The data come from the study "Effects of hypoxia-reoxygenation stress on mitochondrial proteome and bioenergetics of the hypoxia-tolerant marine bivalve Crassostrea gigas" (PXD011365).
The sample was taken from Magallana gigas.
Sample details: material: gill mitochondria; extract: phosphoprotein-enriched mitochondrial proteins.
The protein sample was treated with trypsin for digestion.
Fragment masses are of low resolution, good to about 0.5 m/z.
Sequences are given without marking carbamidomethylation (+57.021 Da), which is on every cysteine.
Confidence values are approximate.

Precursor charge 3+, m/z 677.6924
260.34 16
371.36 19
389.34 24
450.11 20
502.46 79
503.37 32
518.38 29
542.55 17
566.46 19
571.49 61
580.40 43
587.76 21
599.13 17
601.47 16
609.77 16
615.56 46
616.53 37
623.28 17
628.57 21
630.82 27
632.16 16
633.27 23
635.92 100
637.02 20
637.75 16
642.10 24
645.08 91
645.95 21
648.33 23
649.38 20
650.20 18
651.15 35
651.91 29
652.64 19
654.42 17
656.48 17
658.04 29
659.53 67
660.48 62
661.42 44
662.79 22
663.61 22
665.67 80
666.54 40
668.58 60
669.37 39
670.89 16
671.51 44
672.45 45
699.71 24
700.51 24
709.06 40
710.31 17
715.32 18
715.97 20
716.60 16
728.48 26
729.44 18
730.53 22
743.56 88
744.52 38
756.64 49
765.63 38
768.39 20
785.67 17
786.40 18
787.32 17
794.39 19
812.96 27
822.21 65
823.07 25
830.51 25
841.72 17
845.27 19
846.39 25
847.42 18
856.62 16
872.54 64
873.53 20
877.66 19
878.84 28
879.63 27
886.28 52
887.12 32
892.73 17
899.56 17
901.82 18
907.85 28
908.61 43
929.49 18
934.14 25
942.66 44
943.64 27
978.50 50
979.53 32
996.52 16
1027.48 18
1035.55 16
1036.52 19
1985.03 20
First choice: EMFQHLPLYEAGLLELK (secure)
Mods: none
Mass error: +0.3 ppm
Cleavages seen: 10 of 16
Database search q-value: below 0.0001
Protein match: Protein FAM73B (A0A8W8KT91)
Species: Magallana gigas
Neutral mass: 2030.055 Da
Annotated peaks: 635.92 b10-H2O 2+; 645.08 b10 2+; 743.56 y7; 502.46 y4; 822.21 b14 2+; 872.54 y8; 571.49 b9-H2O 2+; 886.28 y15 2+; 756.64 b13-H2O 2+; 615.56 y5; 672.45 y6; 580.40 b9 2+; 709.06 b12 2+; 765.63 b13 2+; 744.52 y7 isotope; 503.37 y4 isotope; 518.38 y9 2+ or b4-H2O; 934.14 b16-H2O 2+; 389.34 y3; 873.53 y8 isotope; 768.39 b6-H2O; 371.36 y3-H2O; 786.40 b6; 654.42 y6-H2O; 996.52 b8; 1035.55 y9; 260.34 y2